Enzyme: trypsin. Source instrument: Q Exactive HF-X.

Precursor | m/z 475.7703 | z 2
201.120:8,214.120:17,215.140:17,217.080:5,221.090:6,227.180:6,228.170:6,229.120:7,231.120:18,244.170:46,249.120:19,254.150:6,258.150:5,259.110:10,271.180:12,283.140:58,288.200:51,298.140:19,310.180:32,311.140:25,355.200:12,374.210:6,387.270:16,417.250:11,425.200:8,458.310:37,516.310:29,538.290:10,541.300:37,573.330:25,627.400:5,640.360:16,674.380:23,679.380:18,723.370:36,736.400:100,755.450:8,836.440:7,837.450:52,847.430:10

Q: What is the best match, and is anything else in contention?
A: LTGYVELR
P(correct): 99%

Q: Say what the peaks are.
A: 288.200 [y2] | 417.250 [y3] | 516.310 [y4] | 679.380 [y5] | 736.400 [y6] | 837.450 [y7] | 215.140 [b2] | 271.180 [y2-NH3] | 254.150 [b3-H2O] | 244.170 [a3] | 229.120 [internal-VE]

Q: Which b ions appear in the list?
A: b2.

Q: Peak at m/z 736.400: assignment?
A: m/z 736.400 is due to y6, that is, the last 6 residues (GYVELR), charge 1+.

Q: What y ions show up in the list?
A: y2, y3, y4, y5, y6 and y7.

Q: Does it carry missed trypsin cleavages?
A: No site was missed.